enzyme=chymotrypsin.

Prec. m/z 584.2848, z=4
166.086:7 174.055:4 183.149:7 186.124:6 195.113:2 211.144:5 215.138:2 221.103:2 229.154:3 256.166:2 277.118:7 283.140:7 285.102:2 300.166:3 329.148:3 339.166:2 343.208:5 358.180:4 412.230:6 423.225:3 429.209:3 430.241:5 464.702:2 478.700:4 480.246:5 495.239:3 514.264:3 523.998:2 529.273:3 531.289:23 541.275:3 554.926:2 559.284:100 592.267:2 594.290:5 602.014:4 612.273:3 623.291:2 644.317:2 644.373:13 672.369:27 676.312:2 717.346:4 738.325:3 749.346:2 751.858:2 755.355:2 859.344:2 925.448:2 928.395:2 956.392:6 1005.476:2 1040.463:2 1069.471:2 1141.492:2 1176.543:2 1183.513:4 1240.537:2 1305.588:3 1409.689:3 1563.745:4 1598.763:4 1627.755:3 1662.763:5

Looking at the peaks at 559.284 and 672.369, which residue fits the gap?
The gap equals 113.085 and corresponds to leucine or isoleucine (L/I), which has a residue mass of 113.084.

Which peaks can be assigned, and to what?
166.086: y(1), 423.225: y(3), 480.246: y(4), 594.290: y(5), 925.448: y(7), 1040.463: y(8), 1305.588: y(10), 1662.763: y(13), 554.926: y(13)+++, 343.208: b(3), 430.241: b(4), 559.284: b(5), 672.369: b(6), 1409.689: b(12), 1627.755: b(13), 277.118: y(2)-H2O, 1598.763: y(13)-CH4SO, 412.230: b(4)-H2O, 541.275: b(5)-H2O, 531.289: a(5), 644.373: a(6), 183.149: LP-CO internal, 186.124: GK internal, 211.144: LP internal, 285.102: M[Oxidation]H internal, 300.166: NGK internal, 358.180: PIM[Oxidation] internal, 429.209: NGKE internal, 495.239: PIM[Oxidation]H internal, 738.325: PIM[Oxidation]HQD internal

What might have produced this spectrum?
RSVSELPIM[Oxidation]HQDW[Dioxidation]LNGKEF (0.90)

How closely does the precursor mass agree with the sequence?
The calculated m/z comes out at 584.2850, for an error of -0.4 ppm.

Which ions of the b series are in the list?
b3, b4, b5, b6, b12 and b13.

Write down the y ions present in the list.
y1, y3, y4, y5, y7, y8, y10 and y13.

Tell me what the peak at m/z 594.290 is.
The signal at m/z 594.290 corresponds to y(5), namely the last 5 residues (NGKEF), charge 1+.